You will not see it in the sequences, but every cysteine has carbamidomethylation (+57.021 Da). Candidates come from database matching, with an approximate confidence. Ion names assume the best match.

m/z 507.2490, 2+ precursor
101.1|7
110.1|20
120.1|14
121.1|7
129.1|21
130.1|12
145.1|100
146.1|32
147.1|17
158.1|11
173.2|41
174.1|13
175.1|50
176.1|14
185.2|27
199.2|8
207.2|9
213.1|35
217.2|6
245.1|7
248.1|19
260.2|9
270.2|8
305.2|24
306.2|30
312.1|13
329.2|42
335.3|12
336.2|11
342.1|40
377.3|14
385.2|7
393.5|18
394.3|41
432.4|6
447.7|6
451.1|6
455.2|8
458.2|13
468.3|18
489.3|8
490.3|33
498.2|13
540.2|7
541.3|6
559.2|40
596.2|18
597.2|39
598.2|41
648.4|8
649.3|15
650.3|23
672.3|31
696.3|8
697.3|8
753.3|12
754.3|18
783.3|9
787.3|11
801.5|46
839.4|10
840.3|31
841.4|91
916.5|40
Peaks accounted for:
y1 +R 175.1
y3 +PG 329.2
y4 +E 458.2
y5 +T 559.2
y6 +L 672.3
y7 +E 801.5
y8 +D 916.5
b2 +PD 213.1
b3 +E 342.1
b4 +L 455.2
b8 839.4
y1-17 158.1
y3-17 312.1
a2 185.2
precursor-18^2+ 498.2
Best hit: PDELTEPGR (confidence 99%)
Mods: none
Theoretical neutral mass: 1012.4825 Da
Precursor error: +0.9 ppm
Intensity explained: 31%
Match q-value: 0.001
Neutral mass: 1012.483 Da

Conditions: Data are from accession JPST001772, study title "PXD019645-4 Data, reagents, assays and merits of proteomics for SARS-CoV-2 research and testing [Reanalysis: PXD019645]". Proteolysis: trypsin. MS instrument: Orbitrap Fusion Lumos. Low-resolution MS/MS; allow 0.5 m/z on fragment masses.